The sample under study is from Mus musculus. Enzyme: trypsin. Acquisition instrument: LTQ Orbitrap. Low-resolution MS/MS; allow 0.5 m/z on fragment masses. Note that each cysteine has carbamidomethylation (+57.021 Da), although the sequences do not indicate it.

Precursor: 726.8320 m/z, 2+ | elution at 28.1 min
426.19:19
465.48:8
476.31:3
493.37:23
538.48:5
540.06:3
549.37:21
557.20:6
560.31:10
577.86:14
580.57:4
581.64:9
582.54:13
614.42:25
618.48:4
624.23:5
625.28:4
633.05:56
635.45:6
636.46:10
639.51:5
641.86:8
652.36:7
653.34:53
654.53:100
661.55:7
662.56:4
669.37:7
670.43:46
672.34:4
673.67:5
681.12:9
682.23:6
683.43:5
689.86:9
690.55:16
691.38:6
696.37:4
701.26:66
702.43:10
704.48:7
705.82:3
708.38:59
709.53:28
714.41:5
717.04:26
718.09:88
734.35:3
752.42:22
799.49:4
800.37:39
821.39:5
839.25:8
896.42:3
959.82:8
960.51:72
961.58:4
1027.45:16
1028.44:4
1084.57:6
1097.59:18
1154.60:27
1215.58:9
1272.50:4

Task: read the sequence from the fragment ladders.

The 2+ precursor ion, m/z 726.8320, has neutral mass 1451.649 Da.

y ladder, starting at 19.018 for water plus a proton, read from the C-terminus:
y? 426.19: +407.17 = residues left unassigned
y? 557.20: +131.01 = M
y? 614.42: +57.22 = G
y? 701.26: +86.84 = S
y? 800.37: +99.11 = V
y? 960.51: +160.14 = C(+57.02)
y? 1097.59: +137.08 = H
y? 1154.60: +57.01 = G
Delta (MH+ - last y): 298.06 = residues left unassigned

Take a proton (1.007) as the start and read the b series from the N-terminus:
b? 493.37: +492.36 = residues left unassigned
b? 653.34: +159.97 = C(+57.02)
b? 752.42: +99.08 = V
b? 839.25: +86.83 = S
b? 896.42: +57.17 = G
b? 1027.45: +131.03 = M
b? 1084.57: +57.12 = G
b? 1215.58: +131.01 = M
b? 1272.50: +56.92 = G
Remaining mass between the last b ion and MH+ - H2O: 162.15 = residues left unassigned

Reading, N- to C-terminus: [gap 298.06]GHCVSGMGMG[gap 162.15] (unresolved stretches are given as masses).

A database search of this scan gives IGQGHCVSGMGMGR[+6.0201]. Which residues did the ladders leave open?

- IGQ: calculated 298.164, observed 298.06
- R[+6.0201]: calculated 162.121, observed 162.15
Its calculated mass is 1451.653 Da, and the precursor gives 1451.649.

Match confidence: 0.99
Explained peaks: {"y4": 426.19, "a5": 465.48, "b5-NH3": 476.31, "b5": 493.37, "y10++": 549.37, "y5": 557.20, "y11++": 577.86, "y6": 614.42, "y12-H2O++": 633.05, "b6-H2O": 635.45, "b6-NH3": 636.46, "y12++": 641.86, "b6": 653.34, "y13++": 670.43, "y7": 701.26, "y7 iso1": 702.43, "precursor-H2O++": 718.09, "b7-H2O": 734.35, "b7": 752.42, "y8": 800.37, "b8-H2O": 821.39, "b8": 839.25, "b9": 896.42, "y9": 960.51, "y9 iso1": 961.58, "b10": 1027.45, "b10 iso1": 1028.44, "b11": 1084.57, "y10": 1097.59, "y11": 1154.60, "b12": 1215.58, "b13": 1272.50}